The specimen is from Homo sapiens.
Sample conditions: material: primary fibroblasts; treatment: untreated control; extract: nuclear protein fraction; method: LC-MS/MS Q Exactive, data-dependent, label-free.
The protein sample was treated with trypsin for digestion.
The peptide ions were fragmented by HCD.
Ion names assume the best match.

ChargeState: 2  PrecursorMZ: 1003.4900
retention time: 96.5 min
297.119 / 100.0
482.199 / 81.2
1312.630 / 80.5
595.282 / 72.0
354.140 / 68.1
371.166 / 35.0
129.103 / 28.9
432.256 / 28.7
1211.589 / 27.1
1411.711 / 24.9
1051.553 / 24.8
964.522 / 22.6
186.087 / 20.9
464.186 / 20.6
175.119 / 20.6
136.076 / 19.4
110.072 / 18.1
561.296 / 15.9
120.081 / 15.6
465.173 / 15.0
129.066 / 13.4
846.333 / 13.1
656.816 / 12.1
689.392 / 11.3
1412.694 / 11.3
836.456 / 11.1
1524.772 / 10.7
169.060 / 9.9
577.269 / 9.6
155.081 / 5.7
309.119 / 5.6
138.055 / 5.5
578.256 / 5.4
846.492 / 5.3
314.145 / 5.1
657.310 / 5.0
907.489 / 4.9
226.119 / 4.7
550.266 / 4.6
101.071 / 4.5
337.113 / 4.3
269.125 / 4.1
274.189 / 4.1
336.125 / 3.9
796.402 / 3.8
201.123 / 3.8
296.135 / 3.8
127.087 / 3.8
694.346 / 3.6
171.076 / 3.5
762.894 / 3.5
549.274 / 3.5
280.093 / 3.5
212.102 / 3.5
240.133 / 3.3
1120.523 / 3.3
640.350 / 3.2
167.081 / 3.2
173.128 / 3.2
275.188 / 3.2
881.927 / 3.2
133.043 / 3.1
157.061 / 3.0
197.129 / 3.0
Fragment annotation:
- 175.119: y1
- 432.256: y4
- 561.296: y5
- 689.392: y6
- 836.456: y7
- 907.489: y8
- 964.522: y9
- 1051.553: y10
- 1211.589: y11
- 1312.630: y12
- 656.816: y12^2+
- 1411.711: y13
- 1524.772: y14
- 762.894: y14^2+
- 169.060: b2
- 297.119: b3
- 354.140: b4
- 482.199: b5
- 595.282: b6
- 694.346: b7
- 280.093: b3-NH3
- 336.125: b4-H2O
- 337.113: b4-NH3
- 464.186: b5-H2O
- 465.173: b5-NH3
- 577.269: b6-H2O
- 578.256: b6-NH3
- 269.125: a3
- 129.066: GA internal
- 173.128: VT-CO internal
- 186.087: GQ internal
- 201.123: VT internal
- 314.145: QGQ internal
- 371.166: GQGQ internal
- 101.071: imm(Q)
- 120.081: imm(F)
- 133.043: imm(C(cam))
Best candidate: (-17.03)-QGQGQLVTC(+57.02)SGAFKEGSLR
Probability correct: 99%
Formula: C84H136N26O29S; Calculated mass: 2004.9687 Da; Precursor mass error: -1.6 ppm; Intensity explained: 82%; Protein match: DNA damage-binding protein 1 (DDB1, Q16531); Residues: 370-388; Organism: Homo sapiens